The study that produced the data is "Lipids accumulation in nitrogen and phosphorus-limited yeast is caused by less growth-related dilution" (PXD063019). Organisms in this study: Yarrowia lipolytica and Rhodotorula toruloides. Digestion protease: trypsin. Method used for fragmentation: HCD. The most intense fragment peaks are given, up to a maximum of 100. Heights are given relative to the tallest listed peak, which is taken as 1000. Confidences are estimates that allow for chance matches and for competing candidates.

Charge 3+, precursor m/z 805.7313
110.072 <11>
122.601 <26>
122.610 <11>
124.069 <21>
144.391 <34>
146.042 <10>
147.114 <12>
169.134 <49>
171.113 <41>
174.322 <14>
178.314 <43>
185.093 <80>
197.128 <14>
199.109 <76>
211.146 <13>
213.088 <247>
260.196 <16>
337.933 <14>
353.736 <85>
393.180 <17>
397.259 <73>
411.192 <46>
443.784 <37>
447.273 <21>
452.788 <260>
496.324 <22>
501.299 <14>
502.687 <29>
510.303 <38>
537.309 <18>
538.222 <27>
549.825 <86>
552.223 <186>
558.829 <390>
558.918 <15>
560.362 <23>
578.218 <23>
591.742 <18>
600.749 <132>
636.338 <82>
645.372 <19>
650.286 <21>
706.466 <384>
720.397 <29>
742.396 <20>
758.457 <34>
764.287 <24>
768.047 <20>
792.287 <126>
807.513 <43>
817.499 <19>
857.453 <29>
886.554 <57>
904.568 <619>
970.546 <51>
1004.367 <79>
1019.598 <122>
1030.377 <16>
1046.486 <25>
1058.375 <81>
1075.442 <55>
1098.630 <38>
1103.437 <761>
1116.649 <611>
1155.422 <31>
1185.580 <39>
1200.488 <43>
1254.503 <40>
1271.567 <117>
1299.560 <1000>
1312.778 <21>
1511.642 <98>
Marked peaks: 1299.560 = b10; 1103.437 = b8; 904.568 = y8; 1116.649 = y10; 558.829 = y10(2+); 706.466 = y6; 452.788 = y8(2+); 213.088 = internal PD; 552.223 = b8(2+); 600.749 = b9(2+); 792.287 = b5; 1019.598 = y9; 1271.567 = a10; 1511.642 = b12; 549.825 = y10-H2O(2+); 353.736 = y6(2+); 185.093 = internal PD-CO; 1004.367 = b7; 199.109 = internal TP; 397.259 = y3; 886.554 = y8-H2O; 1075.442 = a8; 169.134 = internal VP-CO; 411.192 = internal PDPT; 807.513 = y7; 1200.488 = b9; 171.113 = internal TP-CO; 1098.630 = y10-H2O; 510.303 = y9(2+); 443.784 = y8-H2O(2+); 502.687 = b7(2+); 764.287 = a5; 560.362 = internal PLVHL; 496.324 = y4; 1312.778 = y12; 650.286 = b10(2+); 447.273 = internal PLVH; 645.372 = internal PTPLVH; 591.742 = b9-H2O(2+); 260.196 = y2; 197.128 = internal VP; 501.299 = y9-H2O(2+); 211.146 = internal PL; 147.114 = y1; 110.072 = Imm-H
Sequence: C[+125.0477]C[+125.0477]TPHPDVPVPDPTPLVHLK
Match probability: 0.99
Formula: C109H167N27O31S2 | Calculated monoisotopic mass: 2414.1763 Da | Precursor error: -1.7 ppm | Share of listed intensity explained: 89% | Bond coverage: 13 of 19 | Observed mass: 2414.172 Da